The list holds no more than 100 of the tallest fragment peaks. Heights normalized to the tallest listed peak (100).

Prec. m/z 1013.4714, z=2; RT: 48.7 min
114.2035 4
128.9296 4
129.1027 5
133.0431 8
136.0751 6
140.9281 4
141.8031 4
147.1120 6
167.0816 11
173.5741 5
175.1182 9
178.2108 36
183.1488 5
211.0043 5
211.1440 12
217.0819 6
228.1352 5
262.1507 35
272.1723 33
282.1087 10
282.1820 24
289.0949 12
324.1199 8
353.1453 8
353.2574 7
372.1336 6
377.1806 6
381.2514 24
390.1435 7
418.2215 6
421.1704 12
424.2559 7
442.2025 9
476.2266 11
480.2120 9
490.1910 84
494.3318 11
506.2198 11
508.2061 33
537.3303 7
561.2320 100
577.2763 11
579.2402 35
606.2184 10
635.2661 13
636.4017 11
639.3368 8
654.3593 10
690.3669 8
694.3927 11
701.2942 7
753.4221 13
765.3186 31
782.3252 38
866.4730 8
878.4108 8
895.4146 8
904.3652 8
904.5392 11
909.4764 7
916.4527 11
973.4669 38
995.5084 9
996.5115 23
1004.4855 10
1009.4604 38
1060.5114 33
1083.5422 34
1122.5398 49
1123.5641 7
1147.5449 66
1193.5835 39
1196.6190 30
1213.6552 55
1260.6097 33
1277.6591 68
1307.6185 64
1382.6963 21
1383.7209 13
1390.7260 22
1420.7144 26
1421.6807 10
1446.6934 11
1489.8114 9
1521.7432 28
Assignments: y1 +R = 175.1182, y2 +S = 262.1507, y3 +D = 377.1806, y4 +E = 506.2198, y5 +E = 635.2661, y6 +F = 782.3252, y7 +I = 895.4146, y8 +N = 1009.4604, y9 +L = 1122.5398, y10 +A = 1193.5835, y11 +N = 1307.6185, y12 +L = 1420.7144, y13 +T = 1521.7432, b2 +DT = 217.0819, b5 +C[Carbamidomethyl]QT = 606.2184, b8 +LNA = 904.3652, y6-NH3 = 765.3186, b6-H2O = 701.2942, internal TC[Carbamidomethyl]Q-H2O = 372.1336, internal TC[Carbamidomethyl]Q = 390.1435, immonium C(cam) = 133.0431
First choice: DTC[Carbamidomethyl]QTLNALNIFEEDSR - probable
Modifications: carbamidomethylation on C3
Elemental formula: C83H132N24O33S
Explained intensity: 28%
Stretches of unproven order: D1-T2, C3-Q4

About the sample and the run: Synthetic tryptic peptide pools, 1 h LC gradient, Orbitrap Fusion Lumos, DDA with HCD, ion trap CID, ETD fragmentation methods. The sample: run type: standard; material: synthetic tryptic peptide pool. Fragmentation type: HCD. Origin: chemical peptide synthesis.